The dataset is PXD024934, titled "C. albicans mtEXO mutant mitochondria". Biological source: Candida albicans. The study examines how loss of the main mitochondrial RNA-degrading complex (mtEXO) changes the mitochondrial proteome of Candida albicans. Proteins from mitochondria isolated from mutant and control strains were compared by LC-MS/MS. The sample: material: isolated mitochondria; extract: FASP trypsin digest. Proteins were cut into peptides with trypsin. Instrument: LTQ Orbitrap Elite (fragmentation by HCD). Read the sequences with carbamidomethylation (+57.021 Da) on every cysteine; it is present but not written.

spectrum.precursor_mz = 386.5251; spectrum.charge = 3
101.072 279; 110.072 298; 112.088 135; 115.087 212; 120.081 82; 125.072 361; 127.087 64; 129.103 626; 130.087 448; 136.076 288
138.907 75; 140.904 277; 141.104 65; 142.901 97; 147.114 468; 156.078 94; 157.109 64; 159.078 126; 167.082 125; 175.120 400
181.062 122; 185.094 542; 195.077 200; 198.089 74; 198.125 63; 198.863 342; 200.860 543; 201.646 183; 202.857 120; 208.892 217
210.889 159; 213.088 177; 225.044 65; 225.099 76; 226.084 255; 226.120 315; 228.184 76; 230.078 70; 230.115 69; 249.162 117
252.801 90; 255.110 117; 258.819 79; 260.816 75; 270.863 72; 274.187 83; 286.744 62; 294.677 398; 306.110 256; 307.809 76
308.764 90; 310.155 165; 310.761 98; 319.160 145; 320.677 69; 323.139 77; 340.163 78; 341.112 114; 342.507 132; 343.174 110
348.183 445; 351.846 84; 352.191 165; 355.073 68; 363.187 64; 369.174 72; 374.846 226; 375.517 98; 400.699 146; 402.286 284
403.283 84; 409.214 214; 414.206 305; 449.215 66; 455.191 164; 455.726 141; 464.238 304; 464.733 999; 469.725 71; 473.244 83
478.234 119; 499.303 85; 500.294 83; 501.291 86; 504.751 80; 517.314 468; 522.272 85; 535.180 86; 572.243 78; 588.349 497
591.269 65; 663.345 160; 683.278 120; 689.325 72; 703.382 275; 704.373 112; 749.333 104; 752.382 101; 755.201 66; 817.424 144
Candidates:
1. DPQNDADRVK (confidence 99%)
PTMs: none
Chemical formula: C46H76N16O19
Mass error: +5.4 ppm
Explained intensity: 46%
Bond coverage: 8 of 9
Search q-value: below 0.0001
Species: Candida albicans
Neutral mass: 1156.553 Da
Stretches of unproven order: R8-V9
Identified fragments: [(464.733, "y8-17^2"), (129.103, "y1-18"), (185.094, "a2"), (588.349, "y5"), (517.314, "y4"), (147.114, "y1"), (130.087, "y1-17"), (348.183, "y9^3"), (294.677, "y5^2"), (464.238, "y8-18^2"), (402.286, "y3"), (101.072, "immonium Q"), (703.382, "y6"), (409.214, "y7^2"), (195.077, "b2-18"), (201.646, "y3^2"), (213.088, "b2"), (352.191, "y6^2"), (455.191, "b4"), (400.699, "y7-17^2"), (817.424, "y7"), (112.088, "immonium R-17"), (343.174, "internal ADR"), (499.303, "y4-18"), (473.244, "y8^2"), (500.294, "y4-17"), (340.163, "internal PQN"), (323.139, "b3-18")]